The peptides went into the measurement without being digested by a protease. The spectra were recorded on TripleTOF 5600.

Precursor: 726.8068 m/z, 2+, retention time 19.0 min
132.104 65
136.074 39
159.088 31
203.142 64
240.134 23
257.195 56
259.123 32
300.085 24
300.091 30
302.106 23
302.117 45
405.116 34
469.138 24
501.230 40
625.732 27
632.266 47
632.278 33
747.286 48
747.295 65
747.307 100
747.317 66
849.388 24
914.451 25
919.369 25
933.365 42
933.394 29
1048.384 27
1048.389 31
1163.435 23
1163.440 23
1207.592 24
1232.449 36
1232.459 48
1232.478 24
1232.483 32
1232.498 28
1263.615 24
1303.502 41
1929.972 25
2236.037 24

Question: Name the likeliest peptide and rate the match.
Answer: KENEMDWDDSAL
Probability: 99%

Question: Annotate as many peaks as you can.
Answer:
y1	132.104
y2	203.142
b4	501.230
b5	632.266
b6	747.295
b7	933.365
b8	1048.389
b9	1163.435
b10^2	625.732
b2-H2O	240.134
b10-H2O	1232.449
b11-H2O	1303.502

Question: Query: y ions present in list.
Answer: y1 and y2.

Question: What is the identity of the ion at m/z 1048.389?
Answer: The ion b8 gives the peak at m/z 1048.389; it corresponds to the first 8 residues (KENEMDWD), charge 1+.

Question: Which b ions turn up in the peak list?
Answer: b4, b5, b6, b7, b8, b9 and b10.

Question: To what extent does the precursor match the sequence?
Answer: Theory gives m/z 726.8010; the error is then +8.0 ppm.